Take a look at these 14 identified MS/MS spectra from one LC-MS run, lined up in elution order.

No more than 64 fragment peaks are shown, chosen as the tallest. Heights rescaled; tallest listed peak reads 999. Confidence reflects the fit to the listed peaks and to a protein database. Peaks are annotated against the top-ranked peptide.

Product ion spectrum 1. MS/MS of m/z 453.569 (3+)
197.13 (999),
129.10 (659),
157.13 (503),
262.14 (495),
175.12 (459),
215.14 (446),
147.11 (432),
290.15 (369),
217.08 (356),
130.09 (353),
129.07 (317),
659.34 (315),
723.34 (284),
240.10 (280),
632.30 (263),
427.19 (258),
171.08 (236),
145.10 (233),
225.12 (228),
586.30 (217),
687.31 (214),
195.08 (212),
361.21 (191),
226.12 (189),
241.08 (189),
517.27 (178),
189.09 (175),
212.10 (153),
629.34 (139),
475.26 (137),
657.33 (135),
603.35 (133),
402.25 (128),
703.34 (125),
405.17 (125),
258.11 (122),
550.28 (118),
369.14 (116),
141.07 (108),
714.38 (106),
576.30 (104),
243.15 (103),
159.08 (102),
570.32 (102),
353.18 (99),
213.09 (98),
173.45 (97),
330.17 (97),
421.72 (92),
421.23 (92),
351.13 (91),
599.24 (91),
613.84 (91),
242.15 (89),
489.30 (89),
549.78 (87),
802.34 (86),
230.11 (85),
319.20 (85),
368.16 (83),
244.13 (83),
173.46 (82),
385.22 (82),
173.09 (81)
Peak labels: 129.10 y1-H2O | 130.09 y1-NH3 | 147.11 y1 | 215.14 a2 | 225.12 b2-H2O | 244.13 y2-H2O | 262.14 y2 | 330.17 y8+++ | 353.18 b3-H2O | 361.21 y3 | 421.23 y7-H2O++ | 421.72 y7-NH3++ | 489.30 y4 | 549.78 y9-H2O++ | 550.28 y9-NH3++ | 603.35 y5 | 714.38 y6-NH3
Call: ELQEQQNKVDK (prob. 98%)
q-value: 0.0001 | Source protein: Chaperone protein ClpB (clpB, Q8RHQ8) | Position in protein: 510-520 | Species: Fusobacterium nucleatum | Precursor neutral mass: 1357.685 Da

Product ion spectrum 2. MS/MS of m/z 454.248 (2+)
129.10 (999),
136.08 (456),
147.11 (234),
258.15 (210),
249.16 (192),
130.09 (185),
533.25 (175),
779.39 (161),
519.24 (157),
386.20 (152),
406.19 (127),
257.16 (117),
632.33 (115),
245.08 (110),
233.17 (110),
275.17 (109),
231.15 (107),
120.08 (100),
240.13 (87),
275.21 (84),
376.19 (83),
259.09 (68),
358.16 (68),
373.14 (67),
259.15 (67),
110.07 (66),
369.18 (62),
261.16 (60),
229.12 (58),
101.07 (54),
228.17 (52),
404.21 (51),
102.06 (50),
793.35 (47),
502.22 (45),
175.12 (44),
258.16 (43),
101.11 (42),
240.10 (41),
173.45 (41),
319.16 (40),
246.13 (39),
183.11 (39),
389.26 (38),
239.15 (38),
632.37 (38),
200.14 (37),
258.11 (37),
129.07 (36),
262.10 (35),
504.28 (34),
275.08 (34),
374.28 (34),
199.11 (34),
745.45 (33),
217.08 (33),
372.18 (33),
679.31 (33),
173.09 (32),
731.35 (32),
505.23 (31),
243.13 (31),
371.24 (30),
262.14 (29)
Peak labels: 101.07 immonium Q | 101.11 a1 | 102.06 immonium E | 120.08 immonium F | 129.10 y1-H2O | 130.09 y1-NH3 | 147.11 y1 | 257.16 y2-H2O | 258.15 y2-NH3 | 258.16 b2-H2O | 259.15 b2-NH3 | 275.17 y2 | 358.16 internal IDE | 371.24 b3-H2O | 373.14 internal DEQ | 376.19 internal FID | 386.20 y3-H2O | 389.26 b3 | 404.21 y3 | 502.22 y4-NH3 | 504.28 b4 | 505.23 internal FIDE | 519.24 y4 | 632.33 y5 | 779.39 y6
Call: KFIDEQK (prob. 99%)
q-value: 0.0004 | Source protein: Cytidylyltransferase (spsF, D5RFG0) | Position in protein: 245-251 | Species: Fusobacterium nucleatum | Precursor neutral mass: 906.481 Da

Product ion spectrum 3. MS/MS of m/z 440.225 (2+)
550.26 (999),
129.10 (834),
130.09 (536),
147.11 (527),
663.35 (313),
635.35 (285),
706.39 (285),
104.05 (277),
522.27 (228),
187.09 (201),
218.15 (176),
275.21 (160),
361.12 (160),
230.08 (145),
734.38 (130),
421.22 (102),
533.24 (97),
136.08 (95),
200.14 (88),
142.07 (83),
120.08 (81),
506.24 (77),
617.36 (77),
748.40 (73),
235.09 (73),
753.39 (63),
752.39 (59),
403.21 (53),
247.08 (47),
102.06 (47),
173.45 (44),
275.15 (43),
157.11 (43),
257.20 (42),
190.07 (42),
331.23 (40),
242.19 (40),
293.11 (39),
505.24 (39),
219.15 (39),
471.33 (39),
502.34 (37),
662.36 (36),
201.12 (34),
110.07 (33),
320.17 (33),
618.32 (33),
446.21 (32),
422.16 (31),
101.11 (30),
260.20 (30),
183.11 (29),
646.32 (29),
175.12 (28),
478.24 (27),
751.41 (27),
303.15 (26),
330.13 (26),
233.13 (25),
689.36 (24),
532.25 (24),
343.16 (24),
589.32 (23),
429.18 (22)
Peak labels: 101.11 immonium K | 104.05 immonium M | 129.10 y1-H2O | 130.09 y1-NH3 | 147.11 y1 | 235.09 a2 | 257.20 y2-H2O | 275.21 y2 | 343.16 internal DNI | 361.12 internal MDN | 502.34 y4 | 617.36 y5 | 748.40 y6
Call: MMDNIKK (prob. 99%)
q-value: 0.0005 | Source protein: TIGR00370 family protein (HMPREF0397_1182, D5RD97) | Position in protein: 41-47 | Species: Fusobacterium nucleatum | Precursor neutral mass: 878.435 Da
Probably co-isolated: RYTELAK (2+), giving 218.15 y2 | 320.17 b2 | 331.23 y3 | 421.22 b3 | 550.26 b4 | 663.35 b5 | 734.38 b6

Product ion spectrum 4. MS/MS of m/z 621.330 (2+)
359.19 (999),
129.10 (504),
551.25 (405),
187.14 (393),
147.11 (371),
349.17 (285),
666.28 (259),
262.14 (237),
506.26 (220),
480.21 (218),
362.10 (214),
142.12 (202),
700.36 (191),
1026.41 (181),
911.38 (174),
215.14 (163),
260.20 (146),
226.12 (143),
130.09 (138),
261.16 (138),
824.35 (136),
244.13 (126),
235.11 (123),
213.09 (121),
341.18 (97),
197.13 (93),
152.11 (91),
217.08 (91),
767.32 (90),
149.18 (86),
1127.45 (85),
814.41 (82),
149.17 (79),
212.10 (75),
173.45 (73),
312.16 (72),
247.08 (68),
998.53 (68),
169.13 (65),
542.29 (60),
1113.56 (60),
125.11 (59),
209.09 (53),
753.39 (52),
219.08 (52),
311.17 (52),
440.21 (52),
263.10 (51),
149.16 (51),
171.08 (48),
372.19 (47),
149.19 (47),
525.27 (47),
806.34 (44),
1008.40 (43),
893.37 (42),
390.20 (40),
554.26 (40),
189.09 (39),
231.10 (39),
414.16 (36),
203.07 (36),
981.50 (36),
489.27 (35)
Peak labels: 129.10 y1-H2O | 130.09 y1-NH3 | 147.11 y1 | 226.12 b2-NH3 | 244.13 y2-NH3 | 261.16 y2 | 311.17 b6-NH3++ | 372.19 y3-H2O | 390.20 y3 | 489.27 y4 | 753.39 b7 | 981.50 b9 | 1113.56 y10
Call: KNAINPDVENK (prob. 90%)
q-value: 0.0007 | Source protein: Phospho-sugar mutase (EII28_01855, A0A3P1VYY4) | Position in protein: 217-227 | Species: Fusobacterium nucleatum | Precursor neutral mass: 1240.645 Da

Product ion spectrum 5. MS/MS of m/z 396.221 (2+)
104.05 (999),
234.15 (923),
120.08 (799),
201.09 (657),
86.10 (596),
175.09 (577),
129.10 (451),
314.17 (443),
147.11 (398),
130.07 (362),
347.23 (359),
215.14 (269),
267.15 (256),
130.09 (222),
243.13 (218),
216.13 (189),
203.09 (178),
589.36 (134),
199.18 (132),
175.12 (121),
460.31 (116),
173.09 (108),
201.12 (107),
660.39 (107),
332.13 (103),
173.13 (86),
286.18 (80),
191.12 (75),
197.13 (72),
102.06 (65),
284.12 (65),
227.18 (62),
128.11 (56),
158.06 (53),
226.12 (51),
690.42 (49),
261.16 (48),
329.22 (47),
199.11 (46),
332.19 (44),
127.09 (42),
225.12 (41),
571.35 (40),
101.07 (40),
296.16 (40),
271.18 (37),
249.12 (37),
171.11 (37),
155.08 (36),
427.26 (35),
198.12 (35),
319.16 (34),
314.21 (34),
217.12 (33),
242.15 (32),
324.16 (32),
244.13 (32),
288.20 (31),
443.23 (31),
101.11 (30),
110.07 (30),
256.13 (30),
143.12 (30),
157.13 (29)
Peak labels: 86.10 immonium L/I | 101.11 immonium K | 102.06 immonium E | 104.05 immonium M | 129.10 y1-H2O | 130.09 y1-NH3 | 147.11 y1 | 173.09 internal AE-CO | 173.13 internal IS-CO | 175.09 a2 | 199.18 internal II-CO | 201.09 internal AE | 201.12 internal IS | 203.09 b2 | 215.14 internal EI-CO | 216.13 y2-H2O | 217.12 y2-NH3 | 225.12 internal EI-H2O | 227.18 internal II | 234.15 y2 | 243.13 internal EI | 286.18 y5-H2O++ | 296.16 internal AEI-H2O | 314.17 internal AEI | 314.21 internal IIS | 329.22 y3-H2O | 332.13 b3 | 347.23 y3 | 427.26 internal AEII | 460.31 y4 | 571.35 y5-H2O | 660.39 y6
Call: MAEIISK (prob. 99%)
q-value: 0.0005 | Source protein: DUF5105 domain-containing protein (HMPREF0397_0338, D5RAV3) | Position in protein: 54-60 | Species: Fusobacterium nucleatum | Precursor neutral mass: 790.427 Da

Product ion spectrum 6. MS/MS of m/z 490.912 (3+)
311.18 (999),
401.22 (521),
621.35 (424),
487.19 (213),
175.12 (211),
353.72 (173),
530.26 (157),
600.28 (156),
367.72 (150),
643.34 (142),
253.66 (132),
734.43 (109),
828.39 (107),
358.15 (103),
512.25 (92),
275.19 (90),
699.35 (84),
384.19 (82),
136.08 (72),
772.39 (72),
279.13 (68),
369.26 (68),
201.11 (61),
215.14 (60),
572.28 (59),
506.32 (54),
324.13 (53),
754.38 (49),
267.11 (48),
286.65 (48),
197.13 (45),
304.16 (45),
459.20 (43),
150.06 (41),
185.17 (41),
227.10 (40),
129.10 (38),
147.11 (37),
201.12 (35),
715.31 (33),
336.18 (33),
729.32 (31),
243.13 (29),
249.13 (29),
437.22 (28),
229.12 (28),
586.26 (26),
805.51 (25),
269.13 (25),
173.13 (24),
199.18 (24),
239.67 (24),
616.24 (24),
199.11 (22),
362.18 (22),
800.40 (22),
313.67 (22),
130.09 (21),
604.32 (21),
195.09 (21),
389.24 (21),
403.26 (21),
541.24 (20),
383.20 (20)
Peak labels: 136.08 immonium Y | 175.12 y1 | 201.11 y3++ | 304.16 y2 | 324.13 internal GHE | 358.15 b3 | 383.20 y3-H2O | 384.19 y3-NH3 | 401.22 y3 | 437.22 internal GHEI | 459.20 a4 | 487.19 b4 | 512.25 y4-H2O | 530.26 y4 | 572.28 a5 | 600.28 b5 | 643.34 y5 | 699.35 b6 | 754.38 y6-H2O | 772.39 y6 | 800.40 a7 | 828.39 b7
Call: YGHEIVEIEPER (prob. 99%)
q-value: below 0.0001 | Source protein: DNA-directed RNA polymerase subunit beta (rpoB, Q8RHI6) | Position in protein: 596-607 | Species: Fusobacterium nucleatum | Precursor neutral mass: 1469.714 Da

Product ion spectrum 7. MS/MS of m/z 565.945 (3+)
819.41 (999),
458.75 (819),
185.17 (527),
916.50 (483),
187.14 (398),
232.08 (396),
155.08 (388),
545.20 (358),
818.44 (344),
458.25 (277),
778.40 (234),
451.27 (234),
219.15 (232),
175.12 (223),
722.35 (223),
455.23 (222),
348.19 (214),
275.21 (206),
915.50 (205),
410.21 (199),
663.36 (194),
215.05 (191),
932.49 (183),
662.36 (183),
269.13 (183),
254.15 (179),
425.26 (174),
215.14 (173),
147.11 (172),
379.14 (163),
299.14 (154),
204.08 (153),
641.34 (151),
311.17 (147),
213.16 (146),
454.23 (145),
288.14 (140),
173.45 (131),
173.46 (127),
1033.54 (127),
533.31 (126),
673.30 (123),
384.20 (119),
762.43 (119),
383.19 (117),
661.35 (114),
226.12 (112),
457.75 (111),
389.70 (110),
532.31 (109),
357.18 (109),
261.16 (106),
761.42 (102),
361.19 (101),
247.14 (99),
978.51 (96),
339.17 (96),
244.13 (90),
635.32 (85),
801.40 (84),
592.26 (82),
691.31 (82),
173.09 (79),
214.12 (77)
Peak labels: 147.11 y1 | 204.08 a2 | 232.08 b2 | 275.21 y2 | 299.14 internal PSN | 361.19 internal FVN | 379.14 b3 | 410.21 y7++ | 545.20 internal PSNMD | 592.26 b5 | 635.32 y5 | 673.30 internal PSNMDK | 722.35 y6 | 801.40 y7-H2O | 819.41 y7 | 932.49 y8 | 1033.54 y9
Call: AC[Carbamidomethyl]FVNATLPSNMDKK (prob. 99%)
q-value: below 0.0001 | Source protein: Peptidase T (pepT, D5RBK8) | Position in protein: 60-74 | Species: Fusobacterium nucleatum | Precursor neutral mass: 1694.813 Da

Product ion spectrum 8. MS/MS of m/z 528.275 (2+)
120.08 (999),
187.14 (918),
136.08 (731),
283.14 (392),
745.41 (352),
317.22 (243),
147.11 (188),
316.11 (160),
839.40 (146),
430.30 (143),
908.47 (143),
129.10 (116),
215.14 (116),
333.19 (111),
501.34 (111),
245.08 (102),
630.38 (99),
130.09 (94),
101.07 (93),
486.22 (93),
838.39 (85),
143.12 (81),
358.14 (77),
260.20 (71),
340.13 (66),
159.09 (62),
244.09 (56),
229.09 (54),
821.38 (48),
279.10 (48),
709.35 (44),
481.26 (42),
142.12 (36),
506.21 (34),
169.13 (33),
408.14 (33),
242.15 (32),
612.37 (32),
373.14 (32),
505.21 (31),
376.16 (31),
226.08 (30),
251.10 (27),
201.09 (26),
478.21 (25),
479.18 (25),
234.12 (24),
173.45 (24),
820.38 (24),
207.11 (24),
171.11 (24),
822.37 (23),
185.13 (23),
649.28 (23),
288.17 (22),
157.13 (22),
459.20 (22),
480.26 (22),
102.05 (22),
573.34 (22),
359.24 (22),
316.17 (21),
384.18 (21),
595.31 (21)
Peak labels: 102.05 immonium E | 120.08 immonium F | 129.10 y1-H2O | 130.09 y1-NH3 | 136.08 immonium Y | 143.12 internal LG-CO | 147.11 y1 | 157.13 internal AL-CO | 171.11 internal LG | 185.13 internal AL | 201.09 internal EA | 242.15 internal ALG | 245.08 internal DE | 251.10 internal YD-CO | 260.20 y2 | 279.10 internal YD | 283.14 a2 | 316.11 internal DEA | 317.22 y3 | 408.14 internal YDE | 430.30 y4 | 479.18 internal YDEA | 501.34 y5 | 612.37 y6-H2O | 630.38 y6 | 745.41 y7 | 908.47 y8
Call: FYDEALGLK (prob. 99%)
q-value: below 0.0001 | Source protein: Aldoketomutase (gloA3, D5RBZ1) | Position in protein: 21-29 | Species: Fusobacterium nucleatum | Precursor neutral mass: 1054.535 Da

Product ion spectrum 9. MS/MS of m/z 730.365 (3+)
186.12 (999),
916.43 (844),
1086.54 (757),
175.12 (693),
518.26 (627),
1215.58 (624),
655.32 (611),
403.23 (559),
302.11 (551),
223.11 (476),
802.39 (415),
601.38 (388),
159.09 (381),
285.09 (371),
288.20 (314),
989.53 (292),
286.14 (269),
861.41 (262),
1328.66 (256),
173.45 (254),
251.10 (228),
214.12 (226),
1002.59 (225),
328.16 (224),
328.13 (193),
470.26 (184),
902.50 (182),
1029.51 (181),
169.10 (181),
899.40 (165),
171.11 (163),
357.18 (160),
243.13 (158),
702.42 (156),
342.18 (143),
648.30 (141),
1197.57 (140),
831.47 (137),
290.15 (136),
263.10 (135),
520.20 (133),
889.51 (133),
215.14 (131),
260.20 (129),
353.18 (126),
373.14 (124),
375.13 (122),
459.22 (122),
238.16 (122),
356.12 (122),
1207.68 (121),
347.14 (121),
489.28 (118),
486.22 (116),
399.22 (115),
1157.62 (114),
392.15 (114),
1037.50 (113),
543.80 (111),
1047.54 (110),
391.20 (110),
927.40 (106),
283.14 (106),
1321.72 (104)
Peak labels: 171.11 internal GI | 175.12 y1 | 186.12 a2 | 214.12 b2 | 215.14 internal LE-CO | 243.13 internal LE | 263.10 internal FD | 290.15 y2 | 328.16 y5++ | 373.14 internal DEQ | 391.20 internal KFD | 392.15 internal FDE | 403.23 y3 | 486.22 internal DEQL | 489.28 b4 | 518.26 y4 | 520.20 internal FDEQ | 655.32 y5 | 802.39 y6 | 861.41 b7 | 899.40 y7-NH3 | 916.43 y7 | 1029.51 y8 | 1086.54 y9 | 1197.57 y10-H2O | 1215.58 y10 | 1328.66 y11
Call: NVKFDEQLEGINFHDIDR (prob. 90%)
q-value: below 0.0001 | Source protein: Glutamine--fructose-6-phosphate aminotransferase [isomerizing] (glmS, Q8RG65) | Position in protein: 277-294 | Species: Fusobacterium nucleatum | Precursor neutral mass: 2188.073 Da
Probably co-isolated: WDAPSAETPLMIK (2+), giving 260.20 y2 | 302.11 b2 | 601.38 y5 | 702.42 y6 | 831.47 y7 | 902.50 y8 | 989.53 y9 | 1157.62 y11

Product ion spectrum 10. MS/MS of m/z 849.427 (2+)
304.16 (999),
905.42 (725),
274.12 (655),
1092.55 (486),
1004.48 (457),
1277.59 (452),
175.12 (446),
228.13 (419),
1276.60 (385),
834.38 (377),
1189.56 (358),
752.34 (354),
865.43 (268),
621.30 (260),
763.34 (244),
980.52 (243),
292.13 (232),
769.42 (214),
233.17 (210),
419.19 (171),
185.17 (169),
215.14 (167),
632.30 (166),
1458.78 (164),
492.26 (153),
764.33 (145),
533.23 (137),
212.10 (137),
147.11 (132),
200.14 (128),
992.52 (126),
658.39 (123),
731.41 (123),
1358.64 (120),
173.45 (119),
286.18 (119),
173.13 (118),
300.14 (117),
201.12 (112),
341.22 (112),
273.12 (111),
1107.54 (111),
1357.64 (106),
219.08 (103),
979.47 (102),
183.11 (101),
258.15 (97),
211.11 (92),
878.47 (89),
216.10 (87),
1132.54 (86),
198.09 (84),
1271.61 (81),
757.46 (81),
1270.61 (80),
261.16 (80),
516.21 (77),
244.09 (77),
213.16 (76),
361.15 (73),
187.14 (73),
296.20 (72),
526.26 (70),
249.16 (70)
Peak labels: 175.12 y1 | 185.17 a2 | 213.16 b2 | 304.16 y2 | 341.22 b3 | 731.41 y6 | 878.47 y7 | 992.52 y8 | 1107.54 y9 | 1270.61 y10 | 1271.61 y10 isotope | 1357.64 y11 | 1358.64 y11 isotope
Call: LVQSYDNFSNIIER (prob. 99%)
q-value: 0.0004 | Source protein: Alpha-2-macroglobulin family protein (HMPREF0397_0223, D5RAI8) | Position in protein: 896-909 | Species: Fusobacterium nucleatum | Precursor neutral mass: 1696.839 Da
Probably co-isolated: GSFMSGQVAAMVNDER (2+), giving 292.13 b3 | 419.19 y3 | 533.23 y4 | 632.30 y5 | 763.34 y6 | 834.38 y7 | 905.42 y8 | 1004.48 y9 | 1132.54 y10 | 1189.56 y11 | 1276.60 y12

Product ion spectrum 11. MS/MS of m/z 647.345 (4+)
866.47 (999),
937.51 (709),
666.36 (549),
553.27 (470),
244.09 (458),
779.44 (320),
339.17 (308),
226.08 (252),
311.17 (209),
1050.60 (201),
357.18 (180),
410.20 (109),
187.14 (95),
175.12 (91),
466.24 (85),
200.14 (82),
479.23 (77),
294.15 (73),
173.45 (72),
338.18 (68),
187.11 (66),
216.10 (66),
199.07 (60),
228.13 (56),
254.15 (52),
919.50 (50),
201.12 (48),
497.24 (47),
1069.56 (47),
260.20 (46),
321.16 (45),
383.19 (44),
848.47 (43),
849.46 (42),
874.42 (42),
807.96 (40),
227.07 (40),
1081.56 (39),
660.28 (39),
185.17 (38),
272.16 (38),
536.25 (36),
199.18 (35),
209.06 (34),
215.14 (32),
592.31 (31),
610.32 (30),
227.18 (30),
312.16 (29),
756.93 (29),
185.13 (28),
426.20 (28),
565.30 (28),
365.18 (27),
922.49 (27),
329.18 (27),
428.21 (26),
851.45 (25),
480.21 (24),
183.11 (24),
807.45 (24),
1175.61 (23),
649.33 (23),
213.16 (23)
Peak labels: 187.14 y3++ | 215.14 b2 | 260.20 y2 | 756.93 y13++ | 807.45 y14++ | 807.96 y14++ isotope | 874.42 b8
Call: TIKEDTGEVTLDSPKEDLLEILK (prob. 90%)
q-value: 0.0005 | Source protein: ATP--cob(I)alamin adenosyltransferase (HMPREF0397_1337, D5RDQ2) | Position in protein: 889-911 | Species: Fusobacterium nucleatum | Precursor neutral mass: 2585.351 Da

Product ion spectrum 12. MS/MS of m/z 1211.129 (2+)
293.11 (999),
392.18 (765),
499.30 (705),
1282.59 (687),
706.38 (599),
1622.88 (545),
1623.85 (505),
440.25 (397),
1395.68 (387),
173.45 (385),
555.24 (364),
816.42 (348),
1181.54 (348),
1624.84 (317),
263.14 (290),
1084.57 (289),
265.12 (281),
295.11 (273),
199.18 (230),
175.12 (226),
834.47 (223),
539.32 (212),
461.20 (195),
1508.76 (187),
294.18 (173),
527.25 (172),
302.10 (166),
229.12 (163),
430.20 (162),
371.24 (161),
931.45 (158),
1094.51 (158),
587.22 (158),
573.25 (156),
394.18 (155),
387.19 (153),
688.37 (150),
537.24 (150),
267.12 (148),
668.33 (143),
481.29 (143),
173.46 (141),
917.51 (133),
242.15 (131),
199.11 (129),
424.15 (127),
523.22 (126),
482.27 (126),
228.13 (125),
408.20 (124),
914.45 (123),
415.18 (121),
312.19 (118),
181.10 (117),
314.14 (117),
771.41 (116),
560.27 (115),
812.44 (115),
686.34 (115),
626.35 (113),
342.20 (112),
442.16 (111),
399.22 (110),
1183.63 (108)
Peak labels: 265.12 a2 | 293.11 b2 | 294.18 internal LPT-H2O | 312.19 internal LPT | 314.14 internal PTD | 392.18 b3 | 394.18 internal VYM | 408.20 internal YML | 440.25 internal PTLQ | 461.20 internal PTDF | 523.22 internal EVYM | 527.25 a4 | 537.24 b4-H2O | 539.32 internal PTLQV | 555.24 b4 | 560.27 internal PTDFV | 626.35 internal PTLQVS | 688.37 y6-H2O | 706.38 y6 | 834.47 y7 | 1084.57 y9 | 1183.63 y10 | 1622.88 y14
Call: YEVYMLPTLQVSYKPTDFVK (prob. 90%)
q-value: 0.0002 | Source protein: Major outer membrane protein (HMPREF0397_1003, D5RCR8) | Position in protein: 312-331 | Species: Fusobacterium nucleatum | Precursor neutral mass: 2420.243 Da
Probably co-isolated: LIDGETGIDLITSYDTTDQPVR (2+), giving 175.12 y1 | 342.20 b3 | 371.24 y3 | 399.22 b4 | 499.30 y4 | 686.34 b7 | 816.42 y7 | 914.45 b9 | 931.45 y8 | 1094.51 y9 | 1181.54 y10 | 1282.59 y11 | 1395.68 y12 | 1508.76 y13

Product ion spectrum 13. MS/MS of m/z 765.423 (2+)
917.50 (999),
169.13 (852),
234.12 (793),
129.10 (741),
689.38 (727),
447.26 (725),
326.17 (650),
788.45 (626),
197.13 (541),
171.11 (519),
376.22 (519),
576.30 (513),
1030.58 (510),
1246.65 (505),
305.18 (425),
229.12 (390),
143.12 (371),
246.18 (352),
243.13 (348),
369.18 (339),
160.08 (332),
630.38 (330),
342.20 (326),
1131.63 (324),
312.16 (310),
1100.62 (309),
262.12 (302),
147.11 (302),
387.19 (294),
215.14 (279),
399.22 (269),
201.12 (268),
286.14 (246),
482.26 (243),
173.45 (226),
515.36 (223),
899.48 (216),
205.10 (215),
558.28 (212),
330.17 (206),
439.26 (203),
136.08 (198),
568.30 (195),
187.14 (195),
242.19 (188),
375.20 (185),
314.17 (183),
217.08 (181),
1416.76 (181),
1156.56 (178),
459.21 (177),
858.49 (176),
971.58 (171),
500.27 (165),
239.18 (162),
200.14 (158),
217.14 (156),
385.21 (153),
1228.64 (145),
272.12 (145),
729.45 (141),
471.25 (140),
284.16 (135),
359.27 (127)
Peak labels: 129.10 y1-H2O | 143.12 a2 | 147.11 y1 | 171.11 b2 | 187.14 internal TL-CO | 197.13 internal TL-H2O | 201.12 internal ID-CO | 215.14 internal TL | 217.08 internal DT | 229.12 internal ID | 243.13 internal LE | 272.12 internal EAA | 286.14 internal GID | 305.18 y3 | 312.16 internal IDT-H2O | 314.17 internal LEA | 330.17 internal IDT | 342.20 internal LEV | 376.22 y4 | 385.21 internal LEAA | 387.19 internal GIDT | 399.22 b4 | 447.26 y5 | 459.21 internal DTLE | 471.25 internal EVLE | 482.26 b5-H2O | 500.27 b5 | 558.28 y6-H2O | 576.30 y6 | 689.38 y7 | 788.45 y8 | 899.48 y9-H2O | 917.50 y9 | 1030.58 y10 | 1131.63 y11 | 1228.64 y12-H2O | 1246.65 y12 | 1416.76 y14
Call: IGIDTLEVLEAAGTK (prob. 95%); alternatively LGIDTLEVLEAAGTK (prob. 5%)
The I/L forms fit the peaks equally well.
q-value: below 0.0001 | Source protein: Nucleotide sugar dehydrogenase (wbtE, D5RFH2) | Position in protein: 231-245 | Species: Fusobacterium nucleatum | Precursor neutral mass: 1528.831 Da
Probably co-isolated: MTPVEIEVDGVLKV (2+), giving 246.18 y2 | 359.27 y3 | 515.36 y5 | 630.38 y6 | 729.45 y7 | 858.49 y8 | 971.58 y9 | 1100.62 y10

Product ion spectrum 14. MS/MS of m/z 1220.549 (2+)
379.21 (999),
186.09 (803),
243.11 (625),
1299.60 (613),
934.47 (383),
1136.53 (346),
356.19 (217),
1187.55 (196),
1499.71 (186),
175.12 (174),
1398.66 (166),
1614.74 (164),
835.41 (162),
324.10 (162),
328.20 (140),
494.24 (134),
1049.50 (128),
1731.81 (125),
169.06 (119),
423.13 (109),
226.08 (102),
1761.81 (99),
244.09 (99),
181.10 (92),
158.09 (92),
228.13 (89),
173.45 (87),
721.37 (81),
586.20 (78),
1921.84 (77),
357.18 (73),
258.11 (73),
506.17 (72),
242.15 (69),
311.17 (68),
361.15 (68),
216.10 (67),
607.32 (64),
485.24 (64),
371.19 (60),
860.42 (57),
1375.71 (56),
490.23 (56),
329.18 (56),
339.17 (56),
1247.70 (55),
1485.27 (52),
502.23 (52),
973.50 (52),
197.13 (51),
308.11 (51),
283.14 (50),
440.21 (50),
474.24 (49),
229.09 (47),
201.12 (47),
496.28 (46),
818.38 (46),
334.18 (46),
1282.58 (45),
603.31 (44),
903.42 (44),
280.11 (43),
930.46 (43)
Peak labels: 158.09 a2 | 169.06 b2-NH3 | 175.12 y1 | 186.09 b2 | 201.12 internal TV | 226.08 b3-NH3 | 228.13 internal NL | 229.09 internal NN | 242.15 internal AGI | 243.11 b3 | 280.11 internal C[Carbamidomethyl]F-CO | 308.11 internal C[Carbamidomethyl]F | 324.10 internal YC[Carbamidomethyl] | 328.20 a4 | 334.18 internal GIY | 339.17 b4-NH3 | 356.19 b4 | 379.21 y3 | 423.13 internal C[Carbamidomethyl]FD | 494.24 y4 | 502.23 b5-NH3 | 586.20 internal YC[Carbamidomethyl]FD | 607.32 y5 | 721.37 y6 | 818.38 y7-NH3 | 835.41 y7 | 934.47 y8 | 1049.50 y9 | 1136.53 y10 | 1299.60 y11 | 1398.66 y12 | 1499.71 y13 | 1614.74 y14 | 1761.81 y15 | 1921.84 y16
Call: NAGIYC[Carbamidomethyl]FDTVYSDVNNLDGFR (prob. 99%)
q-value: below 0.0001 | Source protein: Citrate lyase subunit beta (citE, D5RB16) | Position in protein: 188-208 | Species: Fusobacterium nucleatum | Precursor neutral mass: 2439.083 Da

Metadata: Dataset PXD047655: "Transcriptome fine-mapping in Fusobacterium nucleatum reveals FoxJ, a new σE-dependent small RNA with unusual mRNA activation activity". Derived from Fusobacterium nucleatum subsp. nucleatum ATCC 23726. Sample details: strain: ATCC 23726; material: cells; genome: NZ_CP028109.1. Protein cleavage by trypsin. Peptides were fragmented with HCD and the spectra were recorded on Orbitrap Fusion.